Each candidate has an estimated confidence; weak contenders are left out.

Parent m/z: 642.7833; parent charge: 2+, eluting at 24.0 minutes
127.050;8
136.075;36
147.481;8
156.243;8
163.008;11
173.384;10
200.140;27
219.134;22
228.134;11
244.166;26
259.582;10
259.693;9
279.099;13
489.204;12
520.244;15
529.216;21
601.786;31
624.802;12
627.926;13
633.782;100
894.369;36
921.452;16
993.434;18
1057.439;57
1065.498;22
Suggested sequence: QVYDQMM[+15.9949]EPK
P(correct): 0.85
Alternative assignments: none of these (confidence 0.15)
Modifications: oxidation on M7 | Theoretical neutral mass: 1283.5526 Da | Mass error: -0.4 ppm | Explained intensity: 65% | Bond coverage: 4 of 9 | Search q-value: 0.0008 | Stretches of unproven order: Q1-V2, D4-M6, M7-E8, P9-K10
What each peak is: 244.166 = y2 | 520.244 = y4 | 894.369 = y7 | 1057.439 = y8 | 529.216 = y8^2 | 228.134 = b2 | 993.434 = y8-CH4SO | 200.140 = a2 | 633.782 = precursor-H2O^2 | 279.099 = YD internal | 136.075 = Y immonium

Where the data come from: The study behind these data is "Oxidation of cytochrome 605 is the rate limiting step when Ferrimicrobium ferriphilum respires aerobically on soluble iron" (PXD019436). Material from Ferrimicrobium acidiphilum DSM 19497 was analysed. Recorded for this sample: strain: DSM 19497; material: cells. The protease used was trypsin. Setup: Orbitrap Fusion, HCD.